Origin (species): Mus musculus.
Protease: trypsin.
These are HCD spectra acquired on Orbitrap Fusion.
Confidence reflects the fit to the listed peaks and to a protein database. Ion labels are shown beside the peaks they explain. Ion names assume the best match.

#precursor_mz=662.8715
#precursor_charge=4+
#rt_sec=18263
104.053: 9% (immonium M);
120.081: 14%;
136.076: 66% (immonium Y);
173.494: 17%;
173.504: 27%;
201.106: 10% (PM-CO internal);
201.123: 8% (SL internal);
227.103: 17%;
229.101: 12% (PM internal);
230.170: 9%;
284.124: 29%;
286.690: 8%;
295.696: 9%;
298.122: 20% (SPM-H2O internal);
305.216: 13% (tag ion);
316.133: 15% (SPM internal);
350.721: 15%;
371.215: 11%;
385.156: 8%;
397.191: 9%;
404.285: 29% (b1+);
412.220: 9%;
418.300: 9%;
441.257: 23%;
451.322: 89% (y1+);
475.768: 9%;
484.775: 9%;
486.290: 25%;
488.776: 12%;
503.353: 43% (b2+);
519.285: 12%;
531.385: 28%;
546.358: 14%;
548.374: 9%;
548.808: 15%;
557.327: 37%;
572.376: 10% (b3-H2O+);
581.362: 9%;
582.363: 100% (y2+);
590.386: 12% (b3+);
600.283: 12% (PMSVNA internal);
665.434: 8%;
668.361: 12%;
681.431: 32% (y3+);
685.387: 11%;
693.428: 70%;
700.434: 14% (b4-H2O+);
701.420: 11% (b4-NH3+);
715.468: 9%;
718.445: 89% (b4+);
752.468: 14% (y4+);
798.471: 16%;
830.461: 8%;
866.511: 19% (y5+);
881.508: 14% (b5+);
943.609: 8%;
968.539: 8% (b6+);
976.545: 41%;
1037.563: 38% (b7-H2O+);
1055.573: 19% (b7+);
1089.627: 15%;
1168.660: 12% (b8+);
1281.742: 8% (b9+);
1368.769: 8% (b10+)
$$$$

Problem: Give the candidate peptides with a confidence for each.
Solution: [TMTpro]-VVSQYSSLLSPMSVNAVMK[TMTpro]
Estimated confidence: very strong
Runners-up: none close